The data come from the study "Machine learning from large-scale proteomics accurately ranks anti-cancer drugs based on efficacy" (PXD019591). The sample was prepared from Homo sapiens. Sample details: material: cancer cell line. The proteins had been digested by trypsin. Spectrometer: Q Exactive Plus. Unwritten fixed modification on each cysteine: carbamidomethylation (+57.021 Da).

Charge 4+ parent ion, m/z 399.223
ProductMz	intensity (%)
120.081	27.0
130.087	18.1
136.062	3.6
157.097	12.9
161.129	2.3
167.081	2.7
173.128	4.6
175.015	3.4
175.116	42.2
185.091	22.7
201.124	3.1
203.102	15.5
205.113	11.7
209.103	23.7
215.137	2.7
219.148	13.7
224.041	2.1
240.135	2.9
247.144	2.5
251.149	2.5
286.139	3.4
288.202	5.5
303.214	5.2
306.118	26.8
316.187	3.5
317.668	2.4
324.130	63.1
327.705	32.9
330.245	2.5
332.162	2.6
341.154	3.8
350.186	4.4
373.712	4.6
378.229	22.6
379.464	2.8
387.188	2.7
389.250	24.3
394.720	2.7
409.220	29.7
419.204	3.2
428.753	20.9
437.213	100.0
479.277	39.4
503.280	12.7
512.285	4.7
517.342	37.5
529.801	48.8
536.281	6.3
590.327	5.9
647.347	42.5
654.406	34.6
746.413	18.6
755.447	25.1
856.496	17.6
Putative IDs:
1) HADIVTTTTHKTLR (almost certain)
Modifications: none
Theoretical neutral mass: 1592.8635 Da
Bond coverage: 12 of 13
Protein: Serine hydroxymethyltransferase, mitochondrial (SHMT2, P34897)
Residues: 270-283
Species: Homo sapiens
Measured neutral mass: 1592.863 Da
Assigned peaks: 173.128: int. VT-28, 175.116: y1, 185.091: int. TT-18, 201.124: int. VT, 203.102: int. TT, 209.103: b2, 215.137: int. TL, 288.202: y2, 306.118: b3-18, 324.130: b3, 327.705: y5^2, 378.229: y6^2, 389.250: y3, 394.720: parent-18^4, 409.220: a4, 419.204: b4-18, 428.753: y7^2, 437.213: b4, 479.277: y8^2, 517.342: y4, 529.801: y9^2, 536.281: b5, 654.406: y5, 755.447: y6, 856.496: y7